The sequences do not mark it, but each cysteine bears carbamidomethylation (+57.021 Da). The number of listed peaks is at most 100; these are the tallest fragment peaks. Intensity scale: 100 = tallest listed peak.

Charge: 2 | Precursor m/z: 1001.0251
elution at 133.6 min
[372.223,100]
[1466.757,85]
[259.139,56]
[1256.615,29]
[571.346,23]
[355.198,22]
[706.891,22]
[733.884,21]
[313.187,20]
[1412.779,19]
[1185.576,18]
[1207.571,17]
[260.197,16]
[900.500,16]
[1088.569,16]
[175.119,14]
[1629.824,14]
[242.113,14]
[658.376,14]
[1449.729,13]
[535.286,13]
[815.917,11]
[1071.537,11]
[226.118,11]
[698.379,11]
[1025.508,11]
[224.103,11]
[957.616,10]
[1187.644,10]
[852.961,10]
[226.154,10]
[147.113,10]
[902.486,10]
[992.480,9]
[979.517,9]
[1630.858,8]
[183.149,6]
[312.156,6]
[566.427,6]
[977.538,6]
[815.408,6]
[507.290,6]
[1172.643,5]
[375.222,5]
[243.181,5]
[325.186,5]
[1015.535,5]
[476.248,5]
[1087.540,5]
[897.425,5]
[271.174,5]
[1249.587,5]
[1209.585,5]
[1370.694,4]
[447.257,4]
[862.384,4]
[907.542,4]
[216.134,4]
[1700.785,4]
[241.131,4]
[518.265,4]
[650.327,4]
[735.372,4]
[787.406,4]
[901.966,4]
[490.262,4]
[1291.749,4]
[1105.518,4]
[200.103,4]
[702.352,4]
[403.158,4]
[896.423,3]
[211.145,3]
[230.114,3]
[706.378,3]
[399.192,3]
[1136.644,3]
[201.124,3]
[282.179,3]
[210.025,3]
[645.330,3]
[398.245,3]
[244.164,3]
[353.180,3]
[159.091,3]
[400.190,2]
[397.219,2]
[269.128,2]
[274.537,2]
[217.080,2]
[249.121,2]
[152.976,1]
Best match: [Carbamyl]-SKLYPIANGNNQSPVDIK
Est. probability: 98%
Mods: carbamylation on the N-terminus
Chemical formula: C87H141N25O29
Theoretical neutral mass: 2000.0327 Da
Source protein: Carbonic anhydrase 1 (CA1, P00915)
Residues: 18-35
Stretches of unproven order: S1-K2, P5-I6, G9-Q12, P14-V15
What each peak is: 147.11: y1, 183.15: PI-28 internal, 211.15: PI internal, 241.13: b2-18, 242.11: b2-17, 259.14: b2, 260.20: y2, 282.18: PIA internal, 312.16: PVD internal, 355.20: b3-17, 372.22: b3, 375.22: y3, 507.29: a4, 518.27: b4-17, 535.29: b4, 571.35: y5, 658.38: y6, 733.88: y14^2, 815.41: y15^2, 1071.54: y10, 1185.58: y11, 1256.62: y12, 1449.73: y14-17, 1466.76: y14, 1629.82: y15

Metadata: This sample is of Homo sapiens origin. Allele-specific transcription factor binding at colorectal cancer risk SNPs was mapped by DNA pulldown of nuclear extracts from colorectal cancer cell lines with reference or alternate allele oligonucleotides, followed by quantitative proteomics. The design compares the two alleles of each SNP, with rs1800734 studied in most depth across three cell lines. The technique used to fragment the peptides was HCD.